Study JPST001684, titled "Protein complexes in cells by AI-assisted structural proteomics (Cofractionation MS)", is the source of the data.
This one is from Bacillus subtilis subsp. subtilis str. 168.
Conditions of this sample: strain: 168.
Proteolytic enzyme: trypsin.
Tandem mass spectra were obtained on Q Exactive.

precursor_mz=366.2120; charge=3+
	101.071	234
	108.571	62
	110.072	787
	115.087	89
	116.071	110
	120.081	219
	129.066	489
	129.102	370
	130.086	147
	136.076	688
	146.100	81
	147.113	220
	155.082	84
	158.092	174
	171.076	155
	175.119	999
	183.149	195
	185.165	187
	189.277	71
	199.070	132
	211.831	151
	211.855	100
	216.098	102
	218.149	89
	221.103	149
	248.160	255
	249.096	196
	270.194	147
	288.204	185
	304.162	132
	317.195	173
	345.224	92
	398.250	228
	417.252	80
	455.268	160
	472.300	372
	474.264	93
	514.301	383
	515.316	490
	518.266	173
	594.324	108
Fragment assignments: 175.119 -> y1 +R | 304.162 -> y2 +E | 417.252 -> y3 +I | 514.301 -> y4 +P | 270.194 -> b2 +RI | 398.250 -> b3 +Q | 455.268 -> b4 +G | 158.092 -> y1-17 | 101.071 -> imm Q
Candidate: RIQGQPIER [99%]
Formula: C46H81N17O14
Calculated mass: 1095.6149 Da
Mass error: -0.7 ppm
Intensity explained: 27%
Bonds covered: 7 of 8
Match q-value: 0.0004
From protein: Uncharacterized HTH-type transcriptional regulator YkvZ (ykvZ, O31690)
Protein's organism: Bacillus subtilis
Measured neutral mass: 1095.614 Da
Order not shown by the fragments: R1-I2